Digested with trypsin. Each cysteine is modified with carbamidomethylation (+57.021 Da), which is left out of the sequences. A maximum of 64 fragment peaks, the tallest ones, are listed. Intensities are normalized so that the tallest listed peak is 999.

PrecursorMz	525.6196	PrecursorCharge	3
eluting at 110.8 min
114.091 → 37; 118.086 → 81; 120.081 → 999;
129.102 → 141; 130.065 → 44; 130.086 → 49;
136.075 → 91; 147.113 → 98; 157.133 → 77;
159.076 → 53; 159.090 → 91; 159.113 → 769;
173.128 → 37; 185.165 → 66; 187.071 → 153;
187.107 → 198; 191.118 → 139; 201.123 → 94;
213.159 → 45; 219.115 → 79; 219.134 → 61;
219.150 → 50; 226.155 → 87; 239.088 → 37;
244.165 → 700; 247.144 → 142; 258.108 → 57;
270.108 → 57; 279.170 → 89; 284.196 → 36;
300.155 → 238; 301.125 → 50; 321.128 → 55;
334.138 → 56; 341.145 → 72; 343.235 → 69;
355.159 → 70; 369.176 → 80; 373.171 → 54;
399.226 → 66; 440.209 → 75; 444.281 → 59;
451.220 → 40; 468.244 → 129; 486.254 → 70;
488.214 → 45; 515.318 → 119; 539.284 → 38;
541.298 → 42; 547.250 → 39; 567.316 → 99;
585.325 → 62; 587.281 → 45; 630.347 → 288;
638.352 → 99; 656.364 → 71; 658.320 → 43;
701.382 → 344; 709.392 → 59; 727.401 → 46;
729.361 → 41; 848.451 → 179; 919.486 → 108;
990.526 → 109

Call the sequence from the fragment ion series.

The precursor's neutral mass is 1573.837 Da, given m/z 525.6196 and charge 3+.

Starting from water plus a proton (19.018), the y series reads from the C-terminus:
y1 147.113: +128.095 = K
y2 244.165: +97.052 = P
y3 343.235: +99.070 = V
y4 444.281: +101.046 = T
y5 515.318: +71.037 = A
y6 630.347: +115.029 = D
y7 701.382: +71.035 = A
y8 848.451: +147.069 = F
y9 919.486: +71.035 = A
y10 990.526: +71.040 = A
MH+ exceeds the last y ion by 584.32, corresponding to a stretch that the mass alone does not identify

Beginning at a proton (1.007), read the b ions from the N-terminus:
b2 187.107: +186.100 = a gap that could be S + V
b 373.171: +186.064 = a gap that could be W, or A + D, or E + G
b 486.254: +113.083 = L/I
b 585.325: +99.071 = V
b 656.364: +71.039 = A
b 727.401: +71.037 = A

Sequence with mass gaps: [gap 186.100][gap 186.064]LVAAFADATVPK. L stands for leucine or isoleucine, which have the same mass.

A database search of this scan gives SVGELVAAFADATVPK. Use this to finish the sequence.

The gap of 186.100 is SV, calculated 186.100.
The gap of 186.064 is GE, calculated 186.064.
Total: 1573.835 Da calculated, 1573.837 Da from the precursor.

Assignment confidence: 99%
Explained peaks: 147.113: y1+, 244.165: y2+, 343.235: y3+, 444.281: y4+, 515.318: y5+, 630.347: y6+, 701.382: y7+, 848.451: y8+, 919.486: y9+, 990.526: y10+, 187.107: b2+, 373.171: b4+, 486.254: b5+, 585.325: b6+, 656.364: b7+, 727.401: b8+, 129.102: y1-H2O+, 130.086: y1-NH3+, 226.155: y2-H2O+, 355.159: b4-H2O+, 468.244: b5-H2O+, 567.316: b6-H2O+, 638.352: b7-H2O+, 709.392: b8-H2O+, 159.113: a2+, 159.076: int. GE-CO, 173.128: int. TV-CO, 185.165: int. LV-CO, 187.071: int. GE, 201.123: int. TV, 213.159: int. LV, 258.108: int. ADA, 284.196: int. LVA, 300.155: int. GEL, 334.138: int. FAD, 399.226: int. VGEL, 120.081: imm. F